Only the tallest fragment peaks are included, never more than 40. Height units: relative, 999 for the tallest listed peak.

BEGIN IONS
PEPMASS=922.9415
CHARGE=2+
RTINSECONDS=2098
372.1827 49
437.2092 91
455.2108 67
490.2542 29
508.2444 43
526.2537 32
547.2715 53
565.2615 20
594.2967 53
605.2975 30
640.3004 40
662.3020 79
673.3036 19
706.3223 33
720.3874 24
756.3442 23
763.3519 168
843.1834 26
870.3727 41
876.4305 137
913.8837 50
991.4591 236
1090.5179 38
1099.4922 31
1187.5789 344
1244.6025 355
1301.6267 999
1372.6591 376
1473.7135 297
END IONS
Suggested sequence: ELETAGGPVDLTDDLDK[Carbamidomethyl]
Reliability: long shot
Other possibilities: ELETAGGPVDLTDD[Carbamidomethyl]LDK [long shot]; ELETAGGPVDLTDDLD[Carbamidomethyl]K [long shot]; ELETAGGPVDLTD[Carbamidomethyl]DLDK [long shot]
Positional isomers that this scan does not fully resolve.
Fragment matches (best match): y12+ at 1301.63, y13+ at 1372.66, y11+ at 1244.60, y10+ at 1187.58, y14+ at 1473.71, y8+ at 991.46, y6+ at 763.35, y7+ at 876.43, y5+ at 662.30, b4-H2O+ at 455.21, y4+ at 547.27, y10++ at 594.30, b3+ at 372.18, b7-H2O+ at 640.30, y9+ at 1090.52, b5-H2O+ at 526.25

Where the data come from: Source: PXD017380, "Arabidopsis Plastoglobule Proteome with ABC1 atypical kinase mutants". The biological source of the sample is Arabidopsis thaliana. The sample: strain: Col-0; time: 2.5 weeks growth; medium: soil, 16 hour photoperiod. The proteins underwent trypsin digestion. Instrument | Q Exactive.